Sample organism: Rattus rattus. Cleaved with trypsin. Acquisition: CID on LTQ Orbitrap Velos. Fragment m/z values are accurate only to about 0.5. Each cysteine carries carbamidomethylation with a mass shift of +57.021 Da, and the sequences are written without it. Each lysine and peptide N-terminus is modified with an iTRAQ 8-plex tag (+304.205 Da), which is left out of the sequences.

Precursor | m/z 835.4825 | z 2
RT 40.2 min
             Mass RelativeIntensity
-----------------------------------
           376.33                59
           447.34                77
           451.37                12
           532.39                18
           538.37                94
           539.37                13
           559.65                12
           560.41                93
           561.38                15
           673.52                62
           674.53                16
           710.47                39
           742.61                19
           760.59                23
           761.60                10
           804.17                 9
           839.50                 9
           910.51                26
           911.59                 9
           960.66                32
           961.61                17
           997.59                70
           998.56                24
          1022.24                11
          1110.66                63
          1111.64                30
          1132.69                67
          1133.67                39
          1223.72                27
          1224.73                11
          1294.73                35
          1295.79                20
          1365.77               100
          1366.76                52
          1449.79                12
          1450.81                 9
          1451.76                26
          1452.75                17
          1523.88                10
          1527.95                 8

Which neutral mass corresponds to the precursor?
1668.950 Da, the result of (m/z minus 1.00728) times 2.

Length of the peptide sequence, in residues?
Its length is 11 residues.

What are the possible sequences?
#1 AAIISAEGDSK, probability 99%

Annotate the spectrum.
{"538.37": "y2", "560.41": "b3", "447.34": "b2", "997.59": "y7", "1132.69": "b9", "1110.66": "y8", "673.52": "b4", "376.33": "b1", "1133.67": "b9 13C", "710.47": "y4", "1294.73": "y10", "960.66": "b7", "1111.64": "y8 13C", "1223.72": "y9", "910.51": "y6", "998.56": "y7 13C", "760.59": "b5", "1295.79": "y10 13C", "742.61": "b5-H2O", "532.39": "a3", "961.61": "b7 13C", "674.53": "b4 13C", "561.38": "b3 13C", "539.37": "y2 13C", "451.37": "y1", "1224.73": "y9 13C", "761.60": "b5 13C", "839.50": "y5", "911.59": "y6 13C"}